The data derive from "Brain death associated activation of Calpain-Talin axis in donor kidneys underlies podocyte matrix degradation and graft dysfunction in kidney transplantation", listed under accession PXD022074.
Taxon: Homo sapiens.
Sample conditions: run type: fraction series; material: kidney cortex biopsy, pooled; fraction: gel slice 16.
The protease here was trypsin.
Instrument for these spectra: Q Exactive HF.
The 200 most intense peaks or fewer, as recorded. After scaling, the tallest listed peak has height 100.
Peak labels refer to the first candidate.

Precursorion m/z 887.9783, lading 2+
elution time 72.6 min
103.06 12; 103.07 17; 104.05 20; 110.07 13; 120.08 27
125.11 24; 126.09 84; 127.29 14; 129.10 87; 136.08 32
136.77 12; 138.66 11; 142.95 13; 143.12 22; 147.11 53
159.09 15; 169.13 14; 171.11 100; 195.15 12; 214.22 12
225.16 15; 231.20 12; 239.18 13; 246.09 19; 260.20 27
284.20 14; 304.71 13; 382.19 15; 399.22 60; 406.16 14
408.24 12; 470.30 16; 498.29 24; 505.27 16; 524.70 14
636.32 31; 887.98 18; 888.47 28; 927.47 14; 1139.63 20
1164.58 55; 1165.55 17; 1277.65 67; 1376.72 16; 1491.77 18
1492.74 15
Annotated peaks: 147.11 y1 +K; 260.20 y2 +L; 505.27 y4 +NM; 636.32 y5 +M; 1164.58 y10; 1277.65 y11 +L; 1376.72 y12 +V; 1491.77 y13 +D; 171.11 b1 +(+42.01)-K; 284.20 b2 +L; 399.22 b3 +D; 498.29 b4 +V; 927.47 b8; 1139.63 b10 +LV; 129.10 y1-H2O; 382.19 b3-NH3; 143.12 a1; 470.30 a4; 887.98 parent++; 246.09 int(MN); 104.05 immonium M; 888.47 parent++ isotope
Candidate sequences:
#1 (+42.01)-KLDVLSNDLVMNMLK, fairly confident
Mods: acetylation on the N-terminus
Formula: C77H135N19O24S2
Calculated mass: 1773.9369 Da
Precursor mass error: +2.9 ppm
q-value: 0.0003
Taxon: Homo sapiens